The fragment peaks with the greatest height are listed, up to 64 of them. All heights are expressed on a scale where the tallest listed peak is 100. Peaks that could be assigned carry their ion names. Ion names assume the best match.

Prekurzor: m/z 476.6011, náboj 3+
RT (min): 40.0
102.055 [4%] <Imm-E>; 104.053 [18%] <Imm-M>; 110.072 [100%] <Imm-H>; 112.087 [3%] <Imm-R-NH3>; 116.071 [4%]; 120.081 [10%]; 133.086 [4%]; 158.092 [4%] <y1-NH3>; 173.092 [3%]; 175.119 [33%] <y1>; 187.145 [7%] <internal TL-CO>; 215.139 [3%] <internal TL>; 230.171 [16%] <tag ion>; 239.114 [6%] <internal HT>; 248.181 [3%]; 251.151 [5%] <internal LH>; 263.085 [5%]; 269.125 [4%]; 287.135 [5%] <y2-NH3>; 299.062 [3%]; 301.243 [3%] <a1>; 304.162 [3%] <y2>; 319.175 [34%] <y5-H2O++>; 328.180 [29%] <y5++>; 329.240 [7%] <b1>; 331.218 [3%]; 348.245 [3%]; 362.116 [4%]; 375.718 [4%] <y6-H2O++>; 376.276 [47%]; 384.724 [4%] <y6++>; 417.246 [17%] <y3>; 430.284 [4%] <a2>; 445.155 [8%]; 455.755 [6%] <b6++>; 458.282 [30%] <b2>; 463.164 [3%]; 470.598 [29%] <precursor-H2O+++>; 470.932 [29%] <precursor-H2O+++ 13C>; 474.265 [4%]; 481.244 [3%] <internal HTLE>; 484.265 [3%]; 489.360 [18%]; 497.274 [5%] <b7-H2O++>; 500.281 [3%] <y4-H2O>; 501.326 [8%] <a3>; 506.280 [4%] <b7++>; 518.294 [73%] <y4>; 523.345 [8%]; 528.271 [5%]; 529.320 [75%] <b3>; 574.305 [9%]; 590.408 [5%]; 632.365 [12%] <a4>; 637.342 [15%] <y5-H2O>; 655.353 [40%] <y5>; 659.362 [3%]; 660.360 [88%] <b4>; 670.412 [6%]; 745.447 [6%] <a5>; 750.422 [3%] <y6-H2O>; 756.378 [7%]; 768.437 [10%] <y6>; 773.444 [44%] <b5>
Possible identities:
#1 (+229.16)-VEAMLHTLER (near certain)
Formula: C59[13C]4H107N16[15N]O18S | Error: +0.7 ppm | Intensity explained: 82% | Backbone bonds with an ion: 9 of 9 | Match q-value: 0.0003 | Observed mass: 1426.781 Da

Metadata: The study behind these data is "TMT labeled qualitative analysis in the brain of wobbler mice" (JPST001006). Species of origin: Mus musculus. Recorded for this sample: material: brain; tmt mix: wobbler and wild type; fraction: 12. The protease used was trypsin. The data come from Q Exactive.